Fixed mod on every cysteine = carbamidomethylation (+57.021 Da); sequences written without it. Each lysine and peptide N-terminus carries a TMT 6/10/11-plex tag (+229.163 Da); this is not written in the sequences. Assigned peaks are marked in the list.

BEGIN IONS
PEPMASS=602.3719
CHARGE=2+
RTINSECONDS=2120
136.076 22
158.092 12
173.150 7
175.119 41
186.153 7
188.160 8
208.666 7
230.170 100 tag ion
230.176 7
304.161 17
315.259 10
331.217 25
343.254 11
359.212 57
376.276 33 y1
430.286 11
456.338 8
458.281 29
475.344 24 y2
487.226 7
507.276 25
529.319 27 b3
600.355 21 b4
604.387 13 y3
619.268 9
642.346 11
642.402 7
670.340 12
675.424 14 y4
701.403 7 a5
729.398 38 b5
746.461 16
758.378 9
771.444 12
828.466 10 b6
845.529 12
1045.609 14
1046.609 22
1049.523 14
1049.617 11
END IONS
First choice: GLEAEVK (good)
PTMs: only the fixed ones; Chemical formula: C48[13C]8H96N10[15N]2O16; Calculated monoisotopic mass: 1202.7276 Da; Precursor mass error: +1.3 ppm; Intensity explained: 38%; Bond coverage: 4 of 6; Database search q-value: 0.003; Protein: 1-phosphatidylinositol 4,5-bisphosphate phosphodiesterase beta-2 (PLCB2, Q00722); Residues: 1133-1139; Neutral mass: 1202.729 Da; Stretches of unproven order: G1-E3

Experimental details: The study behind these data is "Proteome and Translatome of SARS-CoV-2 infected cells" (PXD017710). The sample originates from Homo sapiens. The sample: run type: fraction series; material: cells; fraction: 2. Cleavage enzyme: trypsin. For these measurements the instrument was Q Exactive HF and fragmentation was done by HCD.